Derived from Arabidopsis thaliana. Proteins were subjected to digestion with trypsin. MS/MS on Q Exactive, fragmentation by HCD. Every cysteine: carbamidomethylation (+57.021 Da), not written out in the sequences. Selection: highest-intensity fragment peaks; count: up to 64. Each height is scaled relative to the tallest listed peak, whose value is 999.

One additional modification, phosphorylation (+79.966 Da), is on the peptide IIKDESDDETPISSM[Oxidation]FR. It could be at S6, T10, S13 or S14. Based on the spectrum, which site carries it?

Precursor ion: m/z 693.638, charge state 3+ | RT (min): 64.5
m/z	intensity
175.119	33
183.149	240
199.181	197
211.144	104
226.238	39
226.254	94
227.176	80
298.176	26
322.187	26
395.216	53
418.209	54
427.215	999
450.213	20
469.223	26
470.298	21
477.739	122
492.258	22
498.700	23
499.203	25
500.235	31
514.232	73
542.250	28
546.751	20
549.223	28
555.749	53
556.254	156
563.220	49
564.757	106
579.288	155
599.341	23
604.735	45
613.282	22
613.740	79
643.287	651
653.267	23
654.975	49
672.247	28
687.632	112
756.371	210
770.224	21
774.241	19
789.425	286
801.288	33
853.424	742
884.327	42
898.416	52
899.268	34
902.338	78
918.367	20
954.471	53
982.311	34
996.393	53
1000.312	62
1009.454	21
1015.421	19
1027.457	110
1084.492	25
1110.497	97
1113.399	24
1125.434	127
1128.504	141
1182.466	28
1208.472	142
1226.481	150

The residue carrying it is S6: IIKDES[Phospho]DDETPISSM[Oxidation]FR. The ion evidence from y8++ at 477.739, y8+ at 954.471 and b9+ at 1125.434 matches a modified S6 and not a modification on T10. The assignment to S6 agrees with y7++ at 427.215, y5+ at 643.287 and y7+ at 853.424, while the assignment to S13 does not. The observation of y7++ at 427.215, y5+ at 643.287 and y7+ at 853.424 is consistent with S6 and inconsistent with S14.

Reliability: secure
Fragment ions: y1+ at 175.119 | internal-PI-CO at 183.149 | a2+ at 199.181 | internal-PI at 211.144 | b2+ at 227.176 | internal-PIS at 298.176 | y2+ at 322.187 | y7-CH4SO++ at 395.216 | y7-H2O++ at 418.209 | y7++ at 427.215 | y3+ at 469.223 | b4+ at 470.298 | y8++ at 477.739 | y4-CH4SO+ at 492.258 | b8++ at 498.700 | b8++ 13C at 499.203 | b9-H3PO4++ at 514.232 | y4+ at 556.254 | b9++ at 563.220 | b10-H3PO4++ at 564.757 | y5-CH4SO+ at 579.288 | b5+ at 599.341 | b10-H2O++ at 604.735 | b11-H3PO4++ at 613.282 | b10++ at 613.740 | y5+ at 643.287 | b11-H2O++ at 653.267 | precursor-H2O+++ at 687.632 | y6+ at 756.371 | y7-CH4SO+ at 789.425 | y7+ at 853.424 | b8-H3PO4+ at 898.416 | y8+ at 954.471 | b8+ at 996.393 | b9-H3PO4+ at 1027.457 | b9+ at 1125.434 | b10-H3PO4+ at 1128.504 | b10-H2O+ at 1208.472 | b10+ at 1226.481